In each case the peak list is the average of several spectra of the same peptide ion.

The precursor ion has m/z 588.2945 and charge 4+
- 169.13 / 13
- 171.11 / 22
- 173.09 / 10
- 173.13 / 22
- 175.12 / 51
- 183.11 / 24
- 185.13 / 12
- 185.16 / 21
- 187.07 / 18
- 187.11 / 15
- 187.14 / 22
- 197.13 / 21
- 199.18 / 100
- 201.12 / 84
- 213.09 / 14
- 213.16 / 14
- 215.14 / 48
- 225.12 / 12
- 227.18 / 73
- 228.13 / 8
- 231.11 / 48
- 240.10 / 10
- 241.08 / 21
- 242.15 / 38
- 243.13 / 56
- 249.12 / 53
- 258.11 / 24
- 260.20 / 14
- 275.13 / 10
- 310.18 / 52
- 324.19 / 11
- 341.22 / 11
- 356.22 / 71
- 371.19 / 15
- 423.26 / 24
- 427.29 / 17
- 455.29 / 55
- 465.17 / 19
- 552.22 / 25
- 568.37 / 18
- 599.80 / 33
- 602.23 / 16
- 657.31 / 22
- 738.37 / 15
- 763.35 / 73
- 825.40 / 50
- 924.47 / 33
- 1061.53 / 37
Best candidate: ILEVLQEPDN(+0.98)HHVSAEDLYK (confidence 0.99)
Chemical formula: C104H160N26O36
Calculated monoisotopic mass: 2349.1489 Da
Share of listed intensity explained: 68%
Backbone bonds with an ion: 13 of 19
Source protein: Ferric uptake regulation protein (fur, P0A9A9)
Taxon: Escherichia coli
Stretches of unproven order: Q6-E7, P8-D9, A15-D17, Y19-K20
Matched peaks:
- 169.13 / 13 <?>
- 171.11 / 22 <?>
- 173.09 / 10 <?>
- 173.13 / 22 <?>
- 175.12 / 51 <?>
- 183.11 / 24 <?>
- 185.13 / 12 <?>
- 185.16 / 21 <VL-CO internal>
- 187.07 / 18 <?>
- 187.11 / 15 <VS internal>
- 187.14 / 22 <?>
- 197.13 / 21 <?>
- 199.18 / 100 <a2>
- 201.12 / 84 <?>
- 213.09 / 14 <PD internal>
- 213.16 / 14 <VL internal>
- 215.14 / 48 <LE-CO internal>
- 225.12 / 12 <LE-H2O internal>
- 227.18 / 73 <b2>
- 228.13 / 8 <?>
- 231.11 / 48 <?>
- 240.10 / 10 <QE-H2O internal>
- 241.08 / 21 <?>
- 242.15 / 38 <LQ internal>
- 243.13 / 56 <LE internal>
- 249.12 / 53 <?>
- 258.11 / 24 <QE internal>
- 260.20 / 14 <?>
- 275.13 / 10 <HH internal>
- 310.18 / 52 <y2>
- 324.19 / 11 <?>
- 341.22 / 11 <VLQ internal>
- 356.22 / 71 <b3>
- 371.19 / 15 <LQE internal>
- 423.26 / 24 <y3>
- 427.29 / 17 <a4>
- 455.29 / 55 <b4>
- 465.17 / 19 <PDN(+0.98)H internal>
- 552.22 / 25 <?>
- 568.37 / 18 <b5>
- 599.80 / 33 <y10^2>
- 602.23 / 16 <PDN(+0.98)HH internal>
- 657.31 / 22 <y11^2>
- 738.37 / 15 <y6>
- 763.35 / 73 <y13^2>
- 825.40 / 50 <y7>
- 924.47 / 33 <y8>
- 1061.53 / 37 <y9>

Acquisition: Sample origin: Escherichia coli. Fragmentation by HCD.